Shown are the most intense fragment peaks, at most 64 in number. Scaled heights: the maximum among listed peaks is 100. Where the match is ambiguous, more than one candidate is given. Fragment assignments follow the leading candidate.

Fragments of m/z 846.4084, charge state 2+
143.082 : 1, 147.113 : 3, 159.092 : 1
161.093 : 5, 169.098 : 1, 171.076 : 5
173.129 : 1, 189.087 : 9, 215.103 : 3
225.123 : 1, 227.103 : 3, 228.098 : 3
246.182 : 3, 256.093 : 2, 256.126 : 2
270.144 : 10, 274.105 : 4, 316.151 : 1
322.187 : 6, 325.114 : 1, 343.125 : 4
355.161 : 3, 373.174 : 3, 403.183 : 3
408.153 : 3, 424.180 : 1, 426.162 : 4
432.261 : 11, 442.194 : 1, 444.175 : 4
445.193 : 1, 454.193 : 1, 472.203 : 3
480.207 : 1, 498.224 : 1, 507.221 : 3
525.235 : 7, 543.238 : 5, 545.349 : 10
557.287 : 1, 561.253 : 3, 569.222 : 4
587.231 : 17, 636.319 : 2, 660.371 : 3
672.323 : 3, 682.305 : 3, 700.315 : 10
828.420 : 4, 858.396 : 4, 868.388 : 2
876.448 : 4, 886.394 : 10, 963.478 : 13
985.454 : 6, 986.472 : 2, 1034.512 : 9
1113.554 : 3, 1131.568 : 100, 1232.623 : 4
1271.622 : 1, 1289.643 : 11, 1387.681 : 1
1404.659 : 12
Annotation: y1 +K = 147.11 | y2 +V = 246.18 | y3 +W = 432.26 | y4 +I = 545.35 | y5 +D = 660.37 | y7 +SE = 876.45 | y8 +S = 963.48 | y9 +A = 1034.51 | y10 +P = 1131.57 | y11 +T = 1232.62 | y12 +G = 1289.64 | y13 +D = 1404.66 | b2 +ST = 189.09 | b4 +VD = 403.18 | b6 +GT = 561.25 | y10-H2O = 1113.55 | y10-H2O 2+ = 557.29 | y12-H2O = 1271.62 | y12-H2O 2+ = 636.32 | b2-H2O = 171.08 | b3-H2O = 270.14 | b5-H2O = 442.19 | b6-H2O = 543.24 | a2 = 161.09 | internal PA = 169.10 | internal VD = 215.10 | internal DGT-H2O = 256.09 | internal DGT = 274.11 | internal TVD = 316.15 | internal TVDG = 373.17 | internal SEDI = 445.19 | internal PASSE = 472.20 | internal PASSED = 587.23 | imm. W = 159.09
Match: STVDGTPASSEDIWVK (prob. 0.99)
Modified residues: none | Elemental formula: C73H114N18O28 | Calculated monoisotopic mass: 1690.8050 Da | Cleavages seen: 13 of 15 | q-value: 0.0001 | Precursor neutral mass: 1690.802 Da | Stretches of unproven order: S1-T2, S10-E11

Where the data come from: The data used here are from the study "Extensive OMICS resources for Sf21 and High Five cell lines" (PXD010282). The study covers Spodoptera frugiperda and Trichoplusia ni. Sample conditions: strain: High Five; material: cells; extract: tryptic peptides, high pH reversed-phase prefractionated; method: MaxQuant Andromeda peak list, HCD FTMS. The proteins underwent trypsin digestion. Note that fragments of known charge are reported as if singly charged.